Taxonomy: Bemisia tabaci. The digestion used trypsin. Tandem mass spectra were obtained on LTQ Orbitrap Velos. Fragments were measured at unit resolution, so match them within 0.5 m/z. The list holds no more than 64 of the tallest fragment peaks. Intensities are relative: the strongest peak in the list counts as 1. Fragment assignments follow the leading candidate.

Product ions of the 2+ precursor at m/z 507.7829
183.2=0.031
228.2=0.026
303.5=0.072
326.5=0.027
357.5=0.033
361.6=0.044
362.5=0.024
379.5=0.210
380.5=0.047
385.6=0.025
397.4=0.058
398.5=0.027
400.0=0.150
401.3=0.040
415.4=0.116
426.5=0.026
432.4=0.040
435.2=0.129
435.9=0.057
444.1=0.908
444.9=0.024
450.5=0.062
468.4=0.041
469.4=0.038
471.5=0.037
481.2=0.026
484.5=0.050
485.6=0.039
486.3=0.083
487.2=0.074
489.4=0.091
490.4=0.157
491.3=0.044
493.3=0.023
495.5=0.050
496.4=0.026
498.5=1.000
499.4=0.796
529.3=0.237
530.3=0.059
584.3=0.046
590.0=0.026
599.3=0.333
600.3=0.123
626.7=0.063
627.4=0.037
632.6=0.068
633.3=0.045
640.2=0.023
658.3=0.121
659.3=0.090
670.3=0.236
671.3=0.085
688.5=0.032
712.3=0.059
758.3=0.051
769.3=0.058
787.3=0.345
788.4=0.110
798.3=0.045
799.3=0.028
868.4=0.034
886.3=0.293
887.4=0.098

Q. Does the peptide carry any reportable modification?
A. No, none.

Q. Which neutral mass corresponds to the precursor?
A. 1013.551 Da, from (m/z − 1.00728) × 2.

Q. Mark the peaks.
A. {"432.4": "y3 +ERK", "529.3": "y4 +P", "658.3": "y5 +E", "787.3": "y6 +E", "886.3": "y7 +V", "444.1": "y7^2", "228.2": "b2 +KV", "486.3": "b4 +EE", "712.3": "b6 +PE", "640.2": "y5-H2O", "769.3": "y6-H2O", "498.5": "prec-H2O^2", "530.3": "y4+i", "788.4": "y6+i", "887.4": "y7+i"}

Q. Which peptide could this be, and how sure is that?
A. KVEEPERK - confident, 99%